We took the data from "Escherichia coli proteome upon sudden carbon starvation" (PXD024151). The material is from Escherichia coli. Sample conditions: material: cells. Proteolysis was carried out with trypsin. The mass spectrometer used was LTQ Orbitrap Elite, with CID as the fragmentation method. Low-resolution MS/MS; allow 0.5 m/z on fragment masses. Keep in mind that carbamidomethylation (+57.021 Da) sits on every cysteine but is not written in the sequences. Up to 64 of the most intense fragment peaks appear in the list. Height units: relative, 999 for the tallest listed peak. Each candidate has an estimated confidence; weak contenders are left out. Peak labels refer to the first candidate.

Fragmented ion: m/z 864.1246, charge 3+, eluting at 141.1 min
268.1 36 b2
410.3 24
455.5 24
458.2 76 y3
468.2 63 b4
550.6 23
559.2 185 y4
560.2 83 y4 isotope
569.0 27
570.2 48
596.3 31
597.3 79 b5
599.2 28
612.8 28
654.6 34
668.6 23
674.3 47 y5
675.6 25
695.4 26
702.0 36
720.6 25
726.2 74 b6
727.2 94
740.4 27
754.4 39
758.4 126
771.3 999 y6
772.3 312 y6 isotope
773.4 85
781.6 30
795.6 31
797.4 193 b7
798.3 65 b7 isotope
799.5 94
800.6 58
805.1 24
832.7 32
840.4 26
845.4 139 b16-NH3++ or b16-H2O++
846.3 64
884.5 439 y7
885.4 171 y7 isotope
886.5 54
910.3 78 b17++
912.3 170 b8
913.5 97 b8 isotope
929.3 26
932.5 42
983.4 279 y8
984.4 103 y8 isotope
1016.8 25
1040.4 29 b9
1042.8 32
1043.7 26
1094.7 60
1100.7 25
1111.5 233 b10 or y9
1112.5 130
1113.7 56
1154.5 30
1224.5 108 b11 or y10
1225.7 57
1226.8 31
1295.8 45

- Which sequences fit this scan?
  [-17.0265]-QRAEEEADKAIAALQVLPDTPWR, probability 90%

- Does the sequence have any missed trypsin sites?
  Missed cleavages: 2; C-terminal to R2 and K9.